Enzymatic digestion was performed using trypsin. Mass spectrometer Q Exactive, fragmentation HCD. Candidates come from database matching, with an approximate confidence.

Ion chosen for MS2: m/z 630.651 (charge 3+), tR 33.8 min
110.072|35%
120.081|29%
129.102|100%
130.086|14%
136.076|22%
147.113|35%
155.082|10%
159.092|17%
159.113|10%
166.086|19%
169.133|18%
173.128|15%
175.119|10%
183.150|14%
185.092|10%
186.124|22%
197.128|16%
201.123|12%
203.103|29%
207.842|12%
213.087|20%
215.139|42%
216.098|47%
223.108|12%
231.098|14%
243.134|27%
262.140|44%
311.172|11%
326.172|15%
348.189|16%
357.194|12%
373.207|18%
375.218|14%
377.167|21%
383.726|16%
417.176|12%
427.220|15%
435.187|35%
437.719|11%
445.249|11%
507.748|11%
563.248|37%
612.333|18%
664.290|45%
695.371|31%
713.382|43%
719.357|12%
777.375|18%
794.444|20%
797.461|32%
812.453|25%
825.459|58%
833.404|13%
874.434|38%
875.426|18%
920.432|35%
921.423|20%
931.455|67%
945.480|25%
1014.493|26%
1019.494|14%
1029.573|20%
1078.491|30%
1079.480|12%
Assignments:
y1-H2O	129.102
y8	931.455
y5	664.290
y2	262.140
b7	713.382
y7	874.434
y4	563.248
y1	147.113
b7-H2O	695.371
y9	1078.491
y9-CH4SO	1014.493
b8	812.453
y3	377.167
b8-H2O	794.444
b6	612.333
y6	777.375
immonium W	159.092
b7-H2O^2	348.189
internal-PVE	326.172
internal-PVET	427.220
y1-NH3	130.086
b7^2	357.194
y7^2	437.719
Rank 1: TGKPVETVM[+15.9949]GPLTWDDK (confidence 0.99)
Explained intensity: 46%
Bond coverage: 11 of 16
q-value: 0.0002
Probable second peptide in the scan: ELVSNASDALDK (2+), giving b2 243.134, y7 719.357, y8 833.404, y9 920.432, y10 1019.494